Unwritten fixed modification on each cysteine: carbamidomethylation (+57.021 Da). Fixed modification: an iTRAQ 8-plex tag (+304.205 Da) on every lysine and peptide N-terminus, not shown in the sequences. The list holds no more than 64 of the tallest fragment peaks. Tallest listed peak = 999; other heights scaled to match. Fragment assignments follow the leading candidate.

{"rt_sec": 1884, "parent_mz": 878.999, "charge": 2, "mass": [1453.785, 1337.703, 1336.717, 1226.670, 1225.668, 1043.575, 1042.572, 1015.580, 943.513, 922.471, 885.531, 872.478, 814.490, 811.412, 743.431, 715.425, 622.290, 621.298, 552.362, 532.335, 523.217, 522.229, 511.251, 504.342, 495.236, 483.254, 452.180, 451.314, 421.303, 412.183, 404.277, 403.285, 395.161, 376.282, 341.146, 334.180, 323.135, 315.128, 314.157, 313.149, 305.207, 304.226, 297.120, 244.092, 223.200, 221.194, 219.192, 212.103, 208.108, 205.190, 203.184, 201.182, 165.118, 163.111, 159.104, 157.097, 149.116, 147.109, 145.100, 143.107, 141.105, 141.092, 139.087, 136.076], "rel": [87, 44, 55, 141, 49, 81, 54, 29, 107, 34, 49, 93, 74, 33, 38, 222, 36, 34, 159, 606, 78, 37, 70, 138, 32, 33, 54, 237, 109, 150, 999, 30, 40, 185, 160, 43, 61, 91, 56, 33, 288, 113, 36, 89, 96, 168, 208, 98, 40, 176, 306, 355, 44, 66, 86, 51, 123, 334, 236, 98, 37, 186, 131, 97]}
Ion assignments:
| m/z | ion |
|---|---|
| 404.277 | b_1 |
| 532.335 | b_2 |
| 451.314 | y_1 |
| 715.425 | y_3 |
| 376.282 | a_1 |
| 341.146 | PNE internal |
| 552.362 | y_2 |
| 412.183 | PNEA internal |
| 504.342 | a_2 |
| 943.513 | b_6 |
| 136.076 | immonium Y |
| 872.478 | b_5 |
| 315.128 | NEA internal |
| 814.490 | y_4 |
| 511.251 | PNEAV internal |
| 323.135 | PNE-H2O internal |
| 1336.717 | y_9-NH3 |
| 1042.572 | b_7 |
| 885.531 | y_5 |
| 1225.668 | y_8 |
| 743.431 | b_4 |
Potential peptides:
- VQPNEAVYTK (high)
Theoretical neutral mass: 1755.9981 Da
Explained intensity: 45%
Bond coverage: 8 of 9
Species: Capra hircus
Residues whose order the peaks leave open: P3-N4

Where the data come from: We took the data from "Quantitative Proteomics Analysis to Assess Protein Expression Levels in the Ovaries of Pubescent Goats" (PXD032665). The sample material stems from Capra hircus. Conditions of this sample: strain: Anhui white goat; material: ovary; itraq mix: prepubertal and pubertal ovaries. Proteins were subjected to digestion with trypsin. What were the spectra measured on? Q Exactive HF.